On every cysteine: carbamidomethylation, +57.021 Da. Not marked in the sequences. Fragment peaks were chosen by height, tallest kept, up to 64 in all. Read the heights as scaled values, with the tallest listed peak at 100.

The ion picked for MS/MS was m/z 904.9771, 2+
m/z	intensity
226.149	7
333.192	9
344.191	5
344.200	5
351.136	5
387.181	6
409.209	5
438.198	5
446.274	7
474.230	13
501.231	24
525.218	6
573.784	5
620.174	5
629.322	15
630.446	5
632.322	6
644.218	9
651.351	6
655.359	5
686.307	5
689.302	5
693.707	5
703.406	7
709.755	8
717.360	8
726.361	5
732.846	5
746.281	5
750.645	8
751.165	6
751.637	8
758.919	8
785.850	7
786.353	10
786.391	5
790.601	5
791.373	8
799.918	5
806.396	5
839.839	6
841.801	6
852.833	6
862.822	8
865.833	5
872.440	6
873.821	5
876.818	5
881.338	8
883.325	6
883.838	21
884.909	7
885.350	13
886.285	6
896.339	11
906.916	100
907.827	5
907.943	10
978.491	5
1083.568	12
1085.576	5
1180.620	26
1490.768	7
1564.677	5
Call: GGGTVEKPPPGEGVTLWK
Chance of being right: 90%
Other contenders: nothing close
Modified residues: none | Bonds covered: 6 of 17 | Observed mass: 1807.940 Da | Order not shown by the fragments: G1-E6, P9-E12, G13-T15, W17-K18
Peak labels: 333.192: y2; 446.274: y3; 703.406: y6; 1083.568: y10; 1180.620: y11; 501.231: b6; 629.322: b7; 872.440: y8-NH3; 806.396: b9-NH3; 573.784: b13-NH3++; 438.198: int PPGEG

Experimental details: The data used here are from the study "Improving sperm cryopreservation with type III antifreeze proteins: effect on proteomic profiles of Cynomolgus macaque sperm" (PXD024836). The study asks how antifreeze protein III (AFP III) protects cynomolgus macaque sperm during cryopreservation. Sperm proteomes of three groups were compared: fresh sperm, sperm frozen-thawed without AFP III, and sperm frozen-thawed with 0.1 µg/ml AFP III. Conditions of this sample: organism: Macaca fascicularis; material: sperm. Digest: trypsin. Run on timsTOF Pro.